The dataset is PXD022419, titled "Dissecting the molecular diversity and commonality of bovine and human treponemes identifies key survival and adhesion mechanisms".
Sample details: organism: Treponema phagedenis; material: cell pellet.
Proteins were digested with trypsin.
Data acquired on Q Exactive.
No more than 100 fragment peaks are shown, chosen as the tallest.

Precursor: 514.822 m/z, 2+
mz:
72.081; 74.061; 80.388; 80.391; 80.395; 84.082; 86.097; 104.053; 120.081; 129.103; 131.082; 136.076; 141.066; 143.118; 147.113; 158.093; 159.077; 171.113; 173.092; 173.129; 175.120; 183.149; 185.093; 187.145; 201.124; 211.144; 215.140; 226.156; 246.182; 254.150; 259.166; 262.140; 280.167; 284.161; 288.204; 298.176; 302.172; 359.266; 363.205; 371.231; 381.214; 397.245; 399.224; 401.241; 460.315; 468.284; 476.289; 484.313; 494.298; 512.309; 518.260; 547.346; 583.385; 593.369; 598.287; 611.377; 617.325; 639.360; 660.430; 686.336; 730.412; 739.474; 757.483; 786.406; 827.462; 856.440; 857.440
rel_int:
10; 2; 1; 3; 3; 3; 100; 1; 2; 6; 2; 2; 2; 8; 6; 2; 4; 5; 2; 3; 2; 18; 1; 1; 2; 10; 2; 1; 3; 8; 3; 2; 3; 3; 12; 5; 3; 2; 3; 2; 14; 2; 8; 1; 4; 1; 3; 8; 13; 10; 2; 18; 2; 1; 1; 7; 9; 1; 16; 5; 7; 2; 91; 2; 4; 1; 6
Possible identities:
1. ASIPLSTIVK	0.99
Chemical formula: C47H85N11O14
Calculated mass: 1027.6277 Da
Share of listed intensity explained: 70%
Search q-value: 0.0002
Protein: Lipoprotein (FUT82_03590, A0A0B7GY65)
Location: 33-42
Peak identities:
y1+ 147.113
y2+ 246.182
y3+ 359.266
y4+ 460.315
y5+ 547.346
y6+ 660.430
y7+ 757.483
b2+ 159.077
y1-H2O+ 129.103
y7-H2O+ 739.474
b2-H2O+ 141.066
b3-H2O+ 254.150
a2+ 131.082
internal-IP-CO 183.149
internal-TI-CO 187.145
internal-IP 211.144
internal-TI 215.140
internal-LST-H2O 284.161
internal-LST 302.172
internal-PLST 399.224
internal-STIV 401.241
internal-PLSTI 512.309
internal-PLSTIV 611.377
imm(V) 72.081
imm(T) 74.061
imm(K-NH3) 84.082
imm(L/I) 86.097
Probable second peptide in the scan: LSPLVDDIR [z=2] - y1+ 175.120, b2+ 201.124, y2+ 288.204, b3+ 298.176, y4+ 518.260, y5+ 617.325, y6+ 730.412, y7+ 827.462